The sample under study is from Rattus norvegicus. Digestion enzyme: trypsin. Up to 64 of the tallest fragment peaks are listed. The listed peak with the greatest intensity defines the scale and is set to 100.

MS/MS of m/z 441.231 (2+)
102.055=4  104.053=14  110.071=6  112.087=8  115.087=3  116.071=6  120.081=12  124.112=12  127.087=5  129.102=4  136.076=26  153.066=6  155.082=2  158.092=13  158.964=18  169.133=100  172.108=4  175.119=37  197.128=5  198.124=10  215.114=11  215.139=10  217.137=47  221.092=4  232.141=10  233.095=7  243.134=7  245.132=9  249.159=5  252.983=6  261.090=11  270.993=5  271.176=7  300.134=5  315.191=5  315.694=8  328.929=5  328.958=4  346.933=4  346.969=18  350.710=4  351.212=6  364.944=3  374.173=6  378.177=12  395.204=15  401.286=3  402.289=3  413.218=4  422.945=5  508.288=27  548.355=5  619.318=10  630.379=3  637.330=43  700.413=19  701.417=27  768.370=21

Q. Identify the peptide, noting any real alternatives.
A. LMELYGR
Estimated probability: 0.99

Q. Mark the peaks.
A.
217.14  a2
637.33  y5
175.12  y1
508.29  y4
136.08  Imm-Y
768.37  y6
395.20  y3
104.05  Imm-M
158.09  y1-NH3
378.18  y3-NH3
215.11  y2-NH3
261.09  internal ME
619.32  y5-H2O
215.14  internal EL-CO
232.14  y2
245.13  b2
112.09  Imm-R-NH3
243.13  internal EL
233.10  internal ME-CO
374.17  b3
102.06  Imm-E
221.09  internal YG

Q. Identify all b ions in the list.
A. b2 and b3.

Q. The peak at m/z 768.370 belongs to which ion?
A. The peak at m/z 768.370 comes from y6, that is, the last 6 residues (MELYGR), charge 1+.